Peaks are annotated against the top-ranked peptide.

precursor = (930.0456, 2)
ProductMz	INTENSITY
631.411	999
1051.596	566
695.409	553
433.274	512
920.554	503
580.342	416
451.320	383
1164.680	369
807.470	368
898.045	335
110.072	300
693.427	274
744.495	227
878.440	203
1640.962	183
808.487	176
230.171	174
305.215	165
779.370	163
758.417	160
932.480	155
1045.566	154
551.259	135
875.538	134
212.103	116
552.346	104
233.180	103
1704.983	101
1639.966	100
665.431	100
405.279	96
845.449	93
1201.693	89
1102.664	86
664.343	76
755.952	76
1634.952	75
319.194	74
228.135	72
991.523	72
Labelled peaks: 451.320: y1, 695.409: y3, 808.487: y4, 433.274: b1, 580.342: b2, 693.427: b3, 807.470: b4, 920.554: b5, 1051.596: b6, 1164.680: b7, 631.411: y3-CH4SO, 744.495: y4-CH4SO, 875.538: y5-CH4SO, 1102.664: y7-CH4SO, 405.279: a1, 552.346: a2, 665.431: a3, 898.045: p-CH4SO^2+, 228.135: internal IN, 305.215: tag ion
Best match: (tmtpro)-QFINLMLPM(ox)K(tmtpro) (confidence 99%)
Elemental formula: C73[13C]14H145N15[15N]4O20S2
Monoisotopic mass: 1858.0706 Da
Explained intensity: 71%
Bonds covered: 8 of 9
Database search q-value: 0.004
From protein: DNA-dependent protein kinase catalytic subunit (PRKDC, P78527)
Position in protein: 3966-3975
Taxon: Homo sapiens
Order taken from the database: P8-M9

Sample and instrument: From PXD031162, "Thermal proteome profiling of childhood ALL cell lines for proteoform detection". Organism: Homo sapiens. The sample: material: cells; health: childhood B cell precursor acute lymphoblastic leukemia; extract: soluble protein after heat treatment; fraction: 57. Digestion was done with trypsin. These are HCD spectra acquired on Q Exactive HF.